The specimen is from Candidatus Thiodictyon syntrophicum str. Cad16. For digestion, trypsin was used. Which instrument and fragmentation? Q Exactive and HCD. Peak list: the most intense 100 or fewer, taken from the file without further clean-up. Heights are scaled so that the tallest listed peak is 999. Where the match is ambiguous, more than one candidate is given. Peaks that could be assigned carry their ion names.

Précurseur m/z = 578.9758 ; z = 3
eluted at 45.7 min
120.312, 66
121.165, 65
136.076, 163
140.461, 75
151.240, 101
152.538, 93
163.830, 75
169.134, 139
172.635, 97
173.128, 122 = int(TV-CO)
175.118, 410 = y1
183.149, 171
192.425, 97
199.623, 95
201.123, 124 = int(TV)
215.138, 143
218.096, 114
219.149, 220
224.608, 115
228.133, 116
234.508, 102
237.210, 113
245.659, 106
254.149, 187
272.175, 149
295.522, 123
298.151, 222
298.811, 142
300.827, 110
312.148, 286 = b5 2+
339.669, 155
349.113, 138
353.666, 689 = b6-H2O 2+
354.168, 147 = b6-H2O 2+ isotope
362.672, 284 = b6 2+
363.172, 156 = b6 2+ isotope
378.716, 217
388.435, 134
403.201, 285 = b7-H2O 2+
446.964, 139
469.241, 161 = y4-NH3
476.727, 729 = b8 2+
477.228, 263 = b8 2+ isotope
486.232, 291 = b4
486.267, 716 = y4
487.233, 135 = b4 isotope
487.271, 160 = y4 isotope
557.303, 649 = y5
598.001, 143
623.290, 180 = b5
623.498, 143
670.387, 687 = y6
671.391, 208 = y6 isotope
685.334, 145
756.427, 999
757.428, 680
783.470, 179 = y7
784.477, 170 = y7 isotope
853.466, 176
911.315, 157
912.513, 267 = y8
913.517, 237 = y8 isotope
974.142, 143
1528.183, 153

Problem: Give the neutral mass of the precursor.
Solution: The expression (m/z − 1.00728) × 3 evaluates to 1733.906 Da.

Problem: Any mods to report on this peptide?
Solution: No, nothing to report.

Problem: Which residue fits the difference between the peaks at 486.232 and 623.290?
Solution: The spacing of 137.058 matches histidine (H), whose residue mass is 137.059.

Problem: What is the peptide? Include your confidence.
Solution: RVDDHTVEILAPVDR - 0.99

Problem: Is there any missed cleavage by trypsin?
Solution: 1, after R1.